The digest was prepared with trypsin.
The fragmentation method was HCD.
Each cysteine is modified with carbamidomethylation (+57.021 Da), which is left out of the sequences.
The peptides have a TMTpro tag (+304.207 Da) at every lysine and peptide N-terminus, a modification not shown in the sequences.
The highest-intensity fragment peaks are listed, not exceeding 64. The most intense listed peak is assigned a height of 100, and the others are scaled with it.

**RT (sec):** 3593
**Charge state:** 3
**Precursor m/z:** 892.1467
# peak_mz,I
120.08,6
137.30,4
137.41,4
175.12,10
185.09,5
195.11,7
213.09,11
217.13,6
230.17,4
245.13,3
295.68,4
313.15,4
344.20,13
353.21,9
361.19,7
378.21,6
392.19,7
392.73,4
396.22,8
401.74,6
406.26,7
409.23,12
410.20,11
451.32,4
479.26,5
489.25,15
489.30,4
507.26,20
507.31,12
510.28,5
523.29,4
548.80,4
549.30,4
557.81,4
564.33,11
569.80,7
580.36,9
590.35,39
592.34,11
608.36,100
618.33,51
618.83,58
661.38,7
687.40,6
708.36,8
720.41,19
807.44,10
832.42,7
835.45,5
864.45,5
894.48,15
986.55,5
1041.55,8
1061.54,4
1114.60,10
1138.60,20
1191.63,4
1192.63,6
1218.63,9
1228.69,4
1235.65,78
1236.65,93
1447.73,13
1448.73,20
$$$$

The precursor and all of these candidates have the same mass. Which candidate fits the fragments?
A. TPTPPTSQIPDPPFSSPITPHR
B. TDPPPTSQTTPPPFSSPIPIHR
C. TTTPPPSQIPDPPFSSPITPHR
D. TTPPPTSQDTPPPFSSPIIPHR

The answer is C. Compare the matched b and y ions: 15 for A, 2 for B, 17 for C and 6 for D.

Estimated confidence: 0.99
Identified fragments:
| m/z | ion |
|---|---|
| 175.12 | y(1) |
| 409.23 | y(3) |
| 510.28 | y(4) |
| 720.41 | y(6) |
| 807.44 | y(7) |
| 894.48 | y(8) |
| 1041.55 | y(9) |
| 1138.60 | y(10) |
| 569.80 | y(10)^2 |
| 1235.65 | y(11) |
| 618.33 | y(11)^2 |
| 1447.73 | y(13) |
| 406.26 | b(1) |
| 507.31 | b(2) |
| 608.36 | b(3) |
| 986.55 | b(7) |
| 1114.60 | b(8) |
| 1218.63 | y(11)-NH3 |
| 489.30 | b(2)-H2O |
| 590.35 | b(3)-H2O |
| 687.40 | b(4)-H2O |
| 580.36 | a(3) |
| 185.09 | internal PS |
| 195.11 | internal PP |
| 213.09 | internal PD |
| 217.13 | internal PF-CO |
| 245.13 | internal PF |
| 313.15 | internal PSQ |
| 410.20 | internal PPSQ |
| 507.26 | internal PPPSQ |
| 523.29 | internal PPSQI |
| 120.08 | immonium F |
| 618.83 | y(11)^2 isotope |
| 1236.65 | y(11) isotope |
| 1448.73 | y(13) isotope |